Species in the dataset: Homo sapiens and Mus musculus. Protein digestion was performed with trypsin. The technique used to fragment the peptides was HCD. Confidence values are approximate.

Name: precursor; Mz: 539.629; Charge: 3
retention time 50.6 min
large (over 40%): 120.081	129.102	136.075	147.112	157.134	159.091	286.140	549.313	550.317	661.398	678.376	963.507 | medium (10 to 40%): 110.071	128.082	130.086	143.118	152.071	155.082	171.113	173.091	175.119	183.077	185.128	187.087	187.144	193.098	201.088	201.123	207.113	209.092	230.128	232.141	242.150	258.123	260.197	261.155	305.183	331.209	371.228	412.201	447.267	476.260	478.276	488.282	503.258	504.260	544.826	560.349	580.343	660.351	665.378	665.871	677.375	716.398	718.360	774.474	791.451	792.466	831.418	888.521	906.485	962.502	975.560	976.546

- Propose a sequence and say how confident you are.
  1. EAAWAISNLTISGRK | secure

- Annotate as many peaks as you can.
  147.112 [y1+], 447.267 [y4+], 560.349 [y5+], 661.398 [y6+], 331.209 [y6++], 774.474 [y7+], 888.521 [y8+], 975.560 [y9+], 488.282 [y9++], 544.826 [y10++], 580.343 [y11++], 201.088 [b2+], 129.102 [y1-H2O+], 130.086 [y1-NH3+], 183.077 [b2-H2O+], 173.091 [a2+], 159.091 [immonium W]
Further peaks fit a co-eluting peptide: IGDLQAFVGR/2 at m/z 538.30, with 171.113 [b2+], 175.119 [y1+], 232.141 [y2+], 286.140 [b3+], 478.276 [y4+], 549.313 [y5+], 677.375 [y6+], 962.502 [y9+]